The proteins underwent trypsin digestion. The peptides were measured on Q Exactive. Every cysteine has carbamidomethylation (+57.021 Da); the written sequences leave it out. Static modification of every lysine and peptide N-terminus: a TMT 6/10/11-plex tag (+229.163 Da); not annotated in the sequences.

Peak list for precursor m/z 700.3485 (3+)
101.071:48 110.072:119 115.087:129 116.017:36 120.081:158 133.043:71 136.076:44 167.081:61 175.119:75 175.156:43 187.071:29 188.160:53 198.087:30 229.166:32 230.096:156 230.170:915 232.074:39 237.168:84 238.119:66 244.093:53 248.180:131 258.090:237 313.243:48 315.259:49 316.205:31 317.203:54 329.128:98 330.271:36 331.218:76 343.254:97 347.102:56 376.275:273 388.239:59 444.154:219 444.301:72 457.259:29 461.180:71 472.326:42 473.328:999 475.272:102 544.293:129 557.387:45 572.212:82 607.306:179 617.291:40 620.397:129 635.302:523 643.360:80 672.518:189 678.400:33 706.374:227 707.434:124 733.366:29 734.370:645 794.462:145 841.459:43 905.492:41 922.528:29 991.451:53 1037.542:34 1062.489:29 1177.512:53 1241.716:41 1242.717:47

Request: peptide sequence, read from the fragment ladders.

In neutral form, the 3+ precursor at m/z 700.3485 has a mass of 2098.024 Da.

With water plus a proton (19.018) as the starting point, the y ladder from the C-terminus reads:
y1 376.275: +357.257 = K(+229.16)
y2 473.328: +97.053 = P
y3 620.397: +147.069 = F
y4 707.434: +87.037 = S
y5 794.462: +87.028 = S
y6 922.528: +128.066 = Q
y7 1037.542: +115.014 = D
MH+ - last y ion: 1061.49 = unidentified residues

b ions, from the N-terminus, starting at a proton (1.007):
b1 317.203: +316.196 = S with the terminal +229.16
b2 388.239: +71.036 = A
b3 475.272: +87.033 = S
b4 635.302: +160.030 = C(+57.02)
b5 734.370: +99.068 = V
b7 991.451: +257.081 = a mass that would fit C(+57.02) + P
b8 1062.489: +71.038 = A
b9 1177.512: +115.023 = D

Combined: SASCV[257.081 Da]ADQSSFPK. These steps give only the mass of each gap.

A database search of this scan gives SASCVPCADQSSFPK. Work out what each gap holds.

257.081: PC(cam), 257.083 by calculation
Calculated mass 2098.023 Da; observed 2098.024 Da.

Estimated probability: 0.99
Assigned peaks: {"Q immonium": 101.071, "F immonium": 120.081, "C(cam) immonium": 133.043, "internal AD": 187.071, "internal PC-CO": 230.096, "intact tag": 230.170, "internal CA": 232.074, "y2^2": 237.168, "internal DQ": 244.093, "internal PC": 258.090, "b1": 317.203, "internal PCA": 329.128, "internal CAD": 347.102, "y1": 376.275, "b2": 388.239, "internal PCAD": 444.154, "b3-H2O": 457.259, "y2": 473.328, "b3": 475.272, "internal PCADQ": 572.212, "a4": 607.306, "b4-H2O": 617.291, "y3": 620.397, "b4": 635.302, "a5": 706.374, "y4": 707.434, "b5": 734.370, "y5": 794.462, "y6-NH3": 905.492, "y6": 922.528, "b7": 991.451, "y7": 1037.542, "b8": 1062.489, "b9": 1177.512}